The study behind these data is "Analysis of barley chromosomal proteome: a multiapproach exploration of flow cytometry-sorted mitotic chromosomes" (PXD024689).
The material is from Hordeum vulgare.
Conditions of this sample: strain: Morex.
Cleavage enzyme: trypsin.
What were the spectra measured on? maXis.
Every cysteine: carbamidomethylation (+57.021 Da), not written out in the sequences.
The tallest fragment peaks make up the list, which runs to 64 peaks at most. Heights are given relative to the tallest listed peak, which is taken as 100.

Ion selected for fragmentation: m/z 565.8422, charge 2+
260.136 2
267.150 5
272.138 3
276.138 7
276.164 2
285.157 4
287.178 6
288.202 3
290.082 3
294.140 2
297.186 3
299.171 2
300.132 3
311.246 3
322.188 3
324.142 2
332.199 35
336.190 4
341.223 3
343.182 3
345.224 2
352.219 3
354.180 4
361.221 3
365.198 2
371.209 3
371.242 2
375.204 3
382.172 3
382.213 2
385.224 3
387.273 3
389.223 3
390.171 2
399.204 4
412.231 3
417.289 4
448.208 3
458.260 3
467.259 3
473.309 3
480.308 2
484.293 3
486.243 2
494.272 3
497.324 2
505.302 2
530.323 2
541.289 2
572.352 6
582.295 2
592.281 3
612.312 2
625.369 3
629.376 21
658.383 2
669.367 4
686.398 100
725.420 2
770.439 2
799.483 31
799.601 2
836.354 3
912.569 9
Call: AFLIGGGQVLR
Assignment confidence: 99%
Other contenders: none
PTMs: none
Calculated mass: 1129.6608 Da
Precursor mass error: +8.0 ppm
Observed mass: 1129.670 Da
Interpreted peaks: 285.157: internal GQV; 288.202: y2; 300.132: internal GGGQ; 332.199: b3; 341.223: internal QVL; 387.273: y3; 484.293: b5-H2O; 497.324: y4-H2O; 530.323: y10(2+); 572.352: y5; 629.376: y6; 669.367: y7-NH3; 686.398: y7; 799.483: y8; 912.569: y9